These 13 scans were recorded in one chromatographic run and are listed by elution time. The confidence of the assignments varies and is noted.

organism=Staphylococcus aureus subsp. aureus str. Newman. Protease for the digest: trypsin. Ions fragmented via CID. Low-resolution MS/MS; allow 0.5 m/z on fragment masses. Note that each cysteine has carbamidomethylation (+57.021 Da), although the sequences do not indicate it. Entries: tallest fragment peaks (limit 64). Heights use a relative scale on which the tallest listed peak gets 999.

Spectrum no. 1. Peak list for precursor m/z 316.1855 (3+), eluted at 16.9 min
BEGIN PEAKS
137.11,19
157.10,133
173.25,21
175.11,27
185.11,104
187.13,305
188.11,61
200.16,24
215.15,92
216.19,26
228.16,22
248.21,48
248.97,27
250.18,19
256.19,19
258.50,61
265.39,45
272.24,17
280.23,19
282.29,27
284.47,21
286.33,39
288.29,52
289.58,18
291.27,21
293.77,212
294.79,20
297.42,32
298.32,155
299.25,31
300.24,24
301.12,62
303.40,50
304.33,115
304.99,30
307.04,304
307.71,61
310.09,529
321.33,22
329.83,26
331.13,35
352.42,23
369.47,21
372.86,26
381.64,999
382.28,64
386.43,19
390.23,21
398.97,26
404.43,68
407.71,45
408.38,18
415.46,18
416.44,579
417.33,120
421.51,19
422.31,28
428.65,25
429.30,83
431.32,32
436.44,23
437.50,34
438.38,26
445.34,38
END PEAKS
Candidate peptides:
1. AITPQDK[+8.0142]R[+10.0083] 0.95
Formula: C27[13C]12H69N7[15N]6O13
Protein: UPF0637 protein NWMN_0972 (NWMN_0972, A6QFW2)
Assigned peaks: 381.64 is y6^2 or b7^2, 310.09 is precursor-18^3, 157.10 is a2, 185.11 is y1 or b2, 429.30 is y7-18^2

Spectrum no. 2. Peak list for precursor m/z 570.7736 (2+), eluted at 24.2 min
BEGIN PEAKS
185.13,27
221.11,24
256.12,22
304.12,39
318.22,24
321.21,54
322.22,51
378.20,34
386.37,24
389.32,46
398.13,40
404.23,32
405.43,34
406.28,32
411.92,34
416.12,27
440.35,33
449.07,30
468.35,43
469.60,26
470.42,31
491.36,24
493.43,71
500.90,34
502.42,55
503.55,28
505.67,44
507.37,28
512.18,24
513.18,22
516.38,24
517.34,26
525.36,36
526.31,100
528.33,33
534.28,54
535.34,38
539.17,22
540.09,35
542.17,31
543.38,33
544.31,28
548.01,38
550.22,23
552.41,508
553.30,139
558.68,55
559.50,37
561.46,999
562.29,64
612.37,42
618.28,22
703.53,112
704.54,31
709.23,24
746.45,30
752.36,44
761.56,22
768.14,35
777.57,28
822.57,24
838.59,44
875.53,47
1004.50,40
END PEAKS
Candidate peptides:
1. K[+8.0142]EEGAGGDFGR[+10.0083] 0.99
Formula: C34[13C]12H71N9[15N]6O18
Protein: Cell envelope-related transcriptional attenuator (NWMN_2211, A0A0H3KIE3)
Assigned peaks: 561.46 is y5, 552.41 is a6, 875.53 is y9, 389.32 is y3, 752.36 is b8, 1004.50 is y10, 378.20 is b3-17, 543.38 is y5-18, 746.45 is y8, 185.13 is y1, 618.28 is y6

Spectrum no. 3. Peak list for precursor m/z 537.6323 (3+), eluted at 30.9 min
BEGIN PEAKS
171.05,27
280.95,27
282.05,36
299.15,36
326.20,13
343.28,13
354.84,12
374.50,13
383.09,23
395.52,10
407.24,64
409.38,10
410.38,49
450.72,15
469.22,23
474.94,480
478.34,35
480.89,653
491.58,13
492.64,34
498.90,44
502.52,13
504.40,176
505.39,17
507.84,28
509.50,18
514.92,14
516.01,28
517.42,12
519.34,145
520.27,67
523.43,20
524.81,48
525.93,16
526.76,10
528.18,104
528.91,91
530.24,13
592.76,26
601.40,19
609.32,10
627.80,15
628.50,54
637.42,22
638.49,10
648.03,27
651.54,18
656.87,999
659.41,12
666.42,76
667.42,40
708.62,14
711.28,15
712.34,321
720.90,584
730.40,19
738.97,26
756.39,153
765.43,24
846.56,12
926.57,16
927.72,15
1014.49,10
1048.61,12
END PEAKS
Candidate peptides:
1. VAQGAK[+8.0142]PGEGGQLPGTK[+8.0142] 0.99
Formula: C56[13C]12H115N17[15N]4O23
Protein: Glutamate synthase, large subunit (gltB, A0A0H3KEH4)
Assigned peaks: 656.87 is y14^2, 480.89 is b11^2, 720.90 is y15^2, 712.34 is y15-18^2 or y15-17^2, 756.39 is y16^2, 628.50 is y13^2, 410.38 is y4, 524.81 is y11^2, 299.15 is b3, 171.05 is b2, 648.03 is y14-18^2, 765.43 is y8, 383.09 is y8^2, 523.43 is y5

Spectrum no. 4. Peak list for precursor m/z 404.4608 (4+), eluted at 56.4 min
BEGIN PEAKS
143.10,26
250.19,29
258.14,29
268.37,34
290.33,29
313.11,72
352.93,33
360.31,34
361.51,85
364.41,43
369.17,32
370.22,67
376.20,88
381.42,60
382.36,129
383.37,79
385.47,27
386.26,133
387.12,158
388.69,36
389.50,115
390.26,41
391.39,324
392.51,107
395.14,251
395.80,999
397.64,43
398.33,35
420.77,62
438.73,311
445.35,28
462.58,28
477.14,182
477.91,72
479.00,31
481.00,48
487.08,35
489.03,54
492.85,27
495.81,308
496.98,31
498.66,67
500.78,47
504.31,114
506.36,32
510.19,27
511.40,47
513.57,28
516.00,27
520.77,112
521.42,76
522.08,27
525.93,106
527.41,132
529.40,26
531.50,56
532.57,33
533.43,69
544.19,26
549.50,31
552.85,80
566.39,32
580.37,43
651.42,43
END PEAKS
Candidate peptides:
1. NR[+10.0083]DDNNIHLMNLK[+8.0142] 0.45
2. NR[+10.0083]DDNNIHLMNIK[+8.0142] 0.45
The I/L forms fit the peaks equally well.
Assigned peaks (best match): 438.73 is y7^2, 495.81 is y8^2, 382.36 is y3 or y6^2, 552.85 is y9^2

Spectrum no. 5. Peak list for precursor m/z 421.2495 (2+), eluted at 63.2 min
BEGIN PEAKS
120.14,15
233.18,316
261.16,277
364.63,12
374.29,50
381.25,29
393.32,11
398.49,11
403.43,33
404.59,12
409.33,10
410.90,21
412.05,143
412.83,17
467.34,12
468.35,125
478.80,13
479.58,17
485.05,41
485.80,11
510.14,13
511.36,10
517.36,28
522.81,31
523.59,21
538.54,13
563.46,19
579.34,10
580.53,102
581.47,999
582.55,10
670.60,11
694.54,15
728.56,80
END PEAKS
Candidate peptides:
1. LFLSPEK[+8.0142] 0.98
Formula: C34[13C]6H64N6[15N]2O11
Protein: Queuine tRNA-ribosyltransferase (tgt, A6QHI1)
Assigned peaks: 581.47 is y5, 233.18 is a2, 261.16 is b2, 412.05 is precursor-18^2, 468.35 is y4, 728.56 is y6, 374.29 is b3, 381.25 is y3, 582.55 is y5 13C

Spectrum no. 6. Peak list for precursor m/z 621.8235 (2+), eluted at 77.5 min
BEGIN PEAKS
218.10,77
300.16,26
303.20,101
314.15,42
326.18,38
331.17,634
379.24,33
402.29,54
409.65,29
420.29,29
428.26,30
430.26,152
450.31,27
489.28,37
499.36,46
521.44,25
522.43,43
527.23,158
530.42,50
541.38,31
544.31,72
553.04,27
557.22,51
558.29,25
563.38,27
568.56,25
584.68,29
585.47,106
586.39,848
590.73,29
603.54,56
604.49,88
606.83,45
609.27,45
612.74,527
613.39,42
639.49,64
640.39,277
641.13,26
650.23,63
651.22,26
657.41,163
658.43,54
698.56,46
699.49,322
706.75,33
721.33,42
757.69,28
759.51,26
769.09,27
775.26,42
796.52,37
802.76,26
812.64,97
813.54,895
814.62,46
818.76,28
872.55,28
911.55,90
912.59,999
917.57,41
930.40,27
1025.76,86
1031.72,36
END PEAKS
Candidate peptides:
1. CGIVNLPYGGGK[+8.0142] 0.99
Formula: C48[13C]6H87N13[15N]2O16S
Protein: NAD-specific glutamate dehydrogenase (gluD, Q99VD0)
Assigned peaks: 912.59 is y9, 813.54 is y8, 586.39 is y6, 331.17 is b3, 612.74 is precursor-18^2, 699.49 is y7, 640.39 is b6-17, 657.41 is b6, 527.23 is b5-17, 430.26 is b4, 303.20 is a3, 1025.76 is y10, 218.10 is b2, 544.31 is b5, 639.49 is b6-18, 658.43 is b6 13C, 402.29 is a4, 814.62 is y8 13C, 917.57 is b8, 326.18 is y4, 796.52 is y8-17, 489.28 is y5

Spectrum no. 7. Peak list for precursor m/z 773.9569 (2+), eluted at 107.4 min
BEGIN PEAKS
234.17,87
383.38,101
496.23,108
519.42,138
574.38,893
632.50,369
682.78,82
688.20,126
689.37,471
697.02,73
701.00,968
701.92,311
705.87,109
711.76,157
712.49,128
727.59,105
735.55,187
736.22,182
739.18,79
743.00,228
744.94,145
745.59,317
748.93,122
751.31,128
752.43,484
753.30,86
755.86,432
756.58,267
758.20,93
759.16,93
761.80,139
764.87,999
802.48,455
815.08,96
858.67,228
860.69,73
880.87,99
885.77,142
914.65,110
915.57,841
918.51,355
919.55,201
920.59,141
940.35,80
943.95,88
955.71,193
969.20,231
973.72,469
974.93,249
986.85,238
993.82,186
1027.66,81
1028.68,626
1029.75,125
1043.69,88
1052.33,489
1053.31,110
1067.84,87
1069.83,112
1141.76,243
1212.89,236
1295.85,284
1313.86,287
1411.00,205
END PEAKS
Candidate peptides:
1. K[+8.0142]PTALIILDGFANR[+10.0083] 0.99
Formula: C58[13C]12H117N13[15N]6O19
Protein: 2,3-bisphosphoglycerate-independent phosphoglycerate mutase (gpmI, P64269)
Assigned peaks: 764.87 is precursor-18^2, 574.38 is y5, 915.57 is y8, 1028.68 is y9, 689.37 is y6, 973.72 is b9, 802.48 is y7, 632.50 is b6, 745.59 is b7, 1313.86 is y12, 1295.85 is y12-18, 1141.76 is y10, 1212.89 is y11, 858.67 is b8, 1411.00 is y13, 955.71 is b9-18, 519.42 is b5, 1029.75 is y9 13C, 727.59 is b7-18, 234.17 is b2, 697.02 is y13-18^2

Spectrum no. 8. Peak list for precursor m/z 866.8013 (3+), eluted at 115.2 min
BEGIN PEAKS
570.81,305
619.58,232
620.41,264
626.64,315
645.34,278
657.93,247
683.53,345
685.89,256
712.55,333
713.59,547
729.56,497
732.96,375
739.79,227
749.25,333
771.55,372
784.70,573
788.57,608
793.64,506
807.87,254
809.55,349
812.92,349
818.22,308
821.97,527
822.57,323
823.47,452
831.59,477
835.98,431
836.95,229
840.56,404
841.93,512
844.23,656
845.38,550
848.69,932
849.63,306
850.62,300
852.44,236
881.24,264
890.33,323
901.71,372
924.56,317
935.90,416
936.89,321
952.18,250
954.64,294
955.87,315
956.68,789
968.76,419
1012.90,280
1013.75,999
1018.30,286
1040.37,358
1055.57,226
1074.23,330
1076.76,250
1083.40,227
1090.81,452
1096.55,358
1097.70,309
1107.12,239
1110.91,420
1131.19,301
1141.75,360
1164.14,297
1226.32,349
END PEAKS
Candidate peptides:
1. TIASQHNAYATVISGAGPTILIFSR[+10.0083] 0.85
Formula: C110[13C]6H186N28[15N]4O35
Protein: Homoserine kinase (thrB, A6QGN2)
Assigned peaks: 1013.75 is y9, 956.68 is y8, 821.97 is b17^2, 793.64 is b16^2, 729.56 is b14^2, 1090.81 is b22^2, 823.47 is b8, 771.55 is y15^2, 1141.75 is y11, 1164.14 is b23^2, 645.34 is y5, 620.41 is b6-18 or b12-18^2, 685.89 is b13^2

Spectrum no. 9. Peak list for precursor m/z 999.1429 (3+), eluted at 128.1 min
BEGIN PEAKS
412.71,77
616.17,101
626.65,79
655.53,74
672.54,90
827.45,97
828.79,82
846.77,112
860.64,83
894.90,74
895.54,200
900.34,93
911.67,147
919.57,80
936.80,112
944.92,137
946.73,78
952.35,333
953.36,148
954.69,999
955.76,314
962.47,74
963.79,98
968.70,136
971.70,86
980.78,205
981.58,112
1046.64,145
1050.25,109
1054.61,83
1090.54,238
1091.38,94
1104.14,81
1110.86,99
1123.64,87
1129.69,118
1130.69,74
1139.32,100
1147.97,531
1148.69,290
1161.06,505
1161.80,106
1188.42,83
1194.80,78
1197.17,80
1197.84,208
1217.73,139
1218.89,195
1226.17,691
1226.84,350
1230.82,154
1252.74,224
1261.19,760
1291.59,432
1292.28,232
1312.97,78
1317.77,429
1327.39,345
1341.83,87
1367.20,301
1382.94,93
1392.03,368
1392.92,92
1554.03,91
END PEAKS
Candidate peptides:
1. VYVISLNDNAADGR[+10.0083]DTSWIYDADFEK[+8.0142] 0.90
Formula: C120[13C]12H193N27[15N]6O46
Protein: Lipid II isoglutaminyl synthase (glutamine-hydrolyzing) subunit MurT (murT, A0A0H3JUU7)
Assigned peaks: 1261.19 is y22^2, 1161.06 is y20^2, 1317.77 is y23^2, 1367.20 is y24^2, 895.54 is y7, 1046.64 is y18^2, 1217.73 is y21^2, 1123.64 is b20-18^2, 1104.14 is y19^2, 1194.80 is y9

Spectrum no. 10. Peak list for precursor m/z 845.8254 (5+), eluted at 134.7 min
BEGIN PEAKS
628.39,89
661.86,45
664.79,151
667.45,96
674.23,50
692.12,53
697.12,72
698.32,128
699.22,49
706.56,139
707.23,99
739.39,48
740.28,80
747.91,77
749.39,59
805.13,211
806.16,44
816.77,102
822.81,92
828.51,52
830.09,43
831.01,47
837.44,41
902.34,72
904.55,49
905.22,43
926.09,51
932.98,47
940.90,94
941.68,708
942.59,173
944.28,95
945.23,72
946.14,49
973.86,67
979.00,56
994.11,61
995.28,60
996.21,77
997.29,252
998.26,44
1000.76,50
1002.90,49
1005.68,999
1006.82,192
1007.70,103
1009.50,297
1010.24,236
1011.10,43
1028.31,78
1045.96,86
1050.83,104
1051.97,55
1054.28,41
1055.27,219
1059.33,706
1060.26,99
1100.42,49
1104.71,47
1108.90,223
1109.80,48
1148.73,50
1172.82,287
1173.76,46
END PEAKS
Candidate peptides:
1. VTNSITHNISQNEDK[+8.0142]ISQVVQWSNVAM[+15.9949]EIADK[+8.0142]WQNR[+10.0083] 0.90
Formula: C161[13C]18H284N46[15N]8O61S
Protein: UPF0478 protein SAV1739 (SAV1739, Q99TC5)
Assigned peaks: 1005.68 is y16^2, 941.68 is y15^2, 1059.33 is b19^2, 1009.50 is b18^2, 1172.82 is b21^2, 1108.90 is b20^2, 1055.27 is y17^2, 805.13 is y13^2, 706.56 is b19^3, 698.32 is y11^2, 944.28 is b25^3, 749.39 is y5, 1104.71 is y18^2

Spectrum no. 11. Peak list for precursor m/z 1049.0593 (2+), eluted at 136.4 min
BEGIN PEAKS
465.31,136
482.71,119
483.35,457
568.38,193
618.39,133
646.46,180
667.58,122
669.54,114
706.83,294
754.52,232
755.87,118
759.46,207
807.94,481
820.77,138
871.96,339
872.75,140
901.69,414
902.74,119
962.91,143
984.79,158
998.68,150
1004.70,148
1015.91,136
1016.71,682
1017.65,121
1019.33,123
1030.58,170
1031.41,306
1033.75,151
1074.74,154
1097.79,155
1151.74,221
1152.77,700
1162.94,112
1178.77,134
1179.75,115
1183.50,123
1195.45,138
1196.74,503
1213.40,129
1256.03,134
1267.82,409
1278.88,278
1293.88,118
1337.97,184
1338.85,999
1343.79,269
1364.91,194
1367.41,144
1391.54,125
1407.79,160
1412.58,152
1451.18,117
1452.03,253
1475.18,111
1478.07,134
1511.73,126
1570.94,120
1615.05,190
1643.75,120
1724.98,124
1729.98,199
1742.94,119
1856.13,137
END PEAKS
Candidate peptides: no confident match

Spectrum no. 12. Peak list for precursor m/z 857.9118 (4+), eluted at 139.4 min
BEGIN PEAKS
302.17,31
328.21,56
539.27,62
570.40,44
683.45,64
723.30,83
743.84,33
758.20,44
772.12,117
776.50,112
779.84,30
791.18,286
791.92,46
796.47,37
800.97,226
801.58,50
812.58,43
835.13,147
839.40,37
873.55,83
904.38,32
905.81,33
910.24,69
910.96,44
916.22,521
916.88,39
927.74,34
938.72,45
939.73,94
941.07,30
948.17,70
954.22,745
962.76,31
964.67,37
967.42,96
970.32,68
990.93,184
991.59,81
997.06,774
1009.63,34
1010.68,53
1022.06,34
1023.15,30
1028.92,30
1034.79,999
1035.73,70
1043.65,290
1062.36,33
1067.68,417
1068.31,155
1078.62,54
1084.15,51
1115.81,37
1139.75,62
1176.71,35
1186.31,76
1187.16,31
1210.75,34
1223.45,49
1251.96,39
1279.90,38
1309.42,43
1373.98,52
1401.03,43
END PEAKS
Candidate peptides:
1. DIVLELEDMGFDIEASHHEVAPGQHEIDFK[+8.0142] 0.99
Formula: C145[13C]6H226N36[15N]2O51S
Assigned peaks: 1034.79 is y27^3, 997.06 is y26^3, 954.22 is y25^3, 916.22 is y24^3, 1067.68 is y28^3, 1043.65 is b28^3, 791.18 is y21^3, 990.93 is y26-18^3, 835.13 is y22^3, 772.12 is y20^3, 967.42 is b26^3, 873.55 is y23^3, 723.30 is y19^3, 1186.31 is y21^2, 683.45 is b6, 328.21 is b3, 1078.62 is y9, 1084.15 is y19^2, 570.40 is b5, 812.58 is b7, 796.47 is y6, 302.17 is y2

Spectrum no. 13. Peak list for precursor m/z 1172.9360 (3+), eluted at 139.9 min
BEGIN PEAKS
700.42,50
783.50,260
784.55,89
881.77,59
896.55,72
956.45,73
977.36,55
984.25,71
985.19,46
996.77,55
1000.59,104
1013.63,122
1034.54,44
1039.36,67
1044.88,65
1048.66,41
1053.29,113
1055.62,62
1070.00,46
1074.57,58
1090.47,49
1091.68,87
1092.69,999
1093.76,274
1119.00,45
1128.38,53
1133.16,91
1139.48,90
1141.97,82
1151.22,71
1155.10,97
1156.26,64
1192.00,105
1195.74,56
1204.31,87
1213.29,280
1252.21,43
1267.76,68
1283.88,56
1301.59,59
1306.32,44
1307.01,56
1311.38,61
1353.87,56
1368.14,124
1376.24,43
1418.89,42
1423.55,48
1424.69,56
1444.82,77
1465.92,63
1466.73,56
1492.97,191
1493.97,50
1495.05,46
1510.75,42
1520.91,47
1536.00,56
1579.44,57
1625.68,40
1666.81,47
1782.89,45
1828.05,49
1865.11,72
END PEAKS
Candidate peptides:
1. MDLPESQDNLNLFK[+8.0142]EEIGEDVPVIPVSTITR[+10.0083] 0.90
Formula: C141[13C]12H248N32[15N]6O53S
Protein: GTPase Obg (obg, A6QHI6)
Assigned peaks: 1092.69 is y10, 1213.29 is b21^2, 1093.76 is y10 13C, 783.50 is y7, 1492.97 is y14, 1368.14 is b24^2, 1053.29 is y28^3, 1000.59 is y18^2, 784.55 is y7 13C, 1204.31 is b21-18^2, 956.45 is b16^2, 896.55 is y8, 1465.92 is b26^2, 1311.38 is b23^2, 1579.44 is y28^2, 1493.97 is y14 13C, 1666.81 is b30^2, 1782.89 is b15, 1418.89 is y13-17